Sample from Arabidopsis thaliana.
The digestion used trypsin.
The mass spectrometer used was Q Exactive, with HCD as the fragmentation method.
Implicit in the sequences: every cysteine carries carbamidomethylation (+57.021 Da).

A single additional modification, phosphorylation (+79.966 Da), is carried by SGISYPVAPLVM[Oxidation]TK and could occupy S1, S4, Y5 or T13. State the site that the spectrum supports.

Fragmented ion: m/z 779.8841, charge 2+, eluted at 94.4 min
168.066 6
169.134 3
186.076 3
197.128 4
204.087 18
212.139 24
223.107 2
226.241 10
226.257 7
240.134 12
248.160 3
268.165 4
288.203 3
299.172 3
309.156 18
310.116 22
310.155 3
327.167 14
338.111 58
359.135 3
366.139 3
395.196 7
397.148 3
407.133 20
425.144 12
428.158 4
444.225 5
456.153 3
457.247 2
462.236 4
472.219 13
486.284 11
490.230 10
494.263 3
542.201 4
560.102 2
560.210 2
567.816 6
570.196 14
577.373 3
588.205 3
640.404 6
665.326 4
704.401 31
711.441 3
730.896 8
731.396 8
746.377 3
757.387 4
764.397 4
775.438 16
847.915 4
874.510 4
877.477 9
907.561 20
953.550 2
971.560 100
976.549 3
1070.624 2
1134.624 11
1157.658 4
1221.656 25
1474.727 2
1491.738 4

Site assignment: S1 (S[Phospho]GISYPVAPLVM[Oxidation]TK). Agreement with b3 at 338.111 and y11 at 1221.656 is found for S1 but not for S4. S1, not Y5, is consistent with b3 at 338.111, b4 at 425.144 and y11 at 1221.656. A fit to b3 at 338.111, y6 at 704.401 and y9 at 971.560 is obtained with S1 and not with T13.

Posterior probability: 99%
Assigned peaks: internal PV-CO = 169.13, internal PV = 197.13, b3-H3PO4 = 240.13, y2 = 248.16, internal PVA = 268.17, a3 = 310.12, b4-H3PO4 = 327.17, b3 = 338.11, y3 = 395.20, a4 = 397.15, b4-H2O = 407.13, b4 = 425.14, internal PLVM[Oxidation] = 457.25, y9++ = 486.28, b5-H3PO4 = 490.23, y4 = 494.26, a5 = 560.21, y10++ = 567.82, b5-H2O = 570.20, internal PVAPLV = 577.37, b5 = 588.21, y6-CH4SO = 640.40, y6 = 704.40, y7-CH4SO = 711.44, parent-H3PO4++ = 730.90, parent-H3PO4++ 13C = 731.40, b8-H3PO4 = 757.39, y7 = 775.44, y8 = 874.51, y9-CH4SO = 907.56, y9-H2O = 953.55, y9 = 971.56, y10-CH4SO = 1070.62, y10 = 1134.62, y11-CH4SO = 1157.66, y11 = 1221.66